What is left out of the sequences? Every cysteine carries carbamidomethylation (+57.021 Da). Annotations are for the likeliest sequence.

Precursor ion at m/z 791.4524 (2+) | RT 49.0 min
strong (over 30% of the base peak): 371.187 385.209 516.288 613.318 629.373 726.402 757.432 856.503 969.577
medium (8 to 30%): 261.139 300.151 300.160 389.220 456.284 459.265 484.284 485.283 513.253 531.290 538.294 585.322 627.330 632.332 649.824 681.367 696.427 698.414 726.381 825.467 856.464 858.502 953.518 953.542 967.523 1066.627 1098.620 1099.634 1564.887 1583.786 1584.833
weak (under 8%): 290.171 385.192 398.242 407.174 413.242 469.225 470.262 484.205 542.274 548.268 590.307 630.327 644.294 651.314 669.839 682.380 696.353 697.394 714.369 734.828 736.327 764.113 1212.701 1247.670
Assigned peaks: 459.27 is y5 | 516.29 is y6 +G | 629.37 is y7 +L | 757.43 is y8 +Q | 856.50 is y9 +V | 969.58 is y10 +L | 1098.62 is y11 +E | 300.16 is b3 +VAE | 371.19 is b4 +A | 484.28 is b5 +L | 613.32 is b6 +E | 726.40 is b7 +L | 825.47 is b8 +V | 953.54 is b9 +Q | 1066.63 is b10 +L | 697.39 is y14-H2O^2+ | 456.28 is a5 | 585.32 is a6 | 385.21 is int AEAL | 398.24 is int VQLG | 470.26 is int ELVQ
Proposed peptide: VAEALELVQLGGLGGR
Confidence: 99%
Formula: C69H120N20O22; Monoisotopic mass: 1580.8886 Da; Share of listed intensity explained: 58%; Bond coverage: 9 of 15; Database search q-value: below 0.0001; Organism: Caulobacter vibrioides; Neutral mass: 1580.890 Da; Order taken from the database: V1-E3, G12-R16

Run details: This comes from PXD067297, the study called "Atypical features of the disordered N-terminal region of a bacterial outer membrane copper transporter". Sample origin: Caulobacter vibrioides NA1000. The digesting enzyme was trypsin. The instrument used was timsTOF Pro.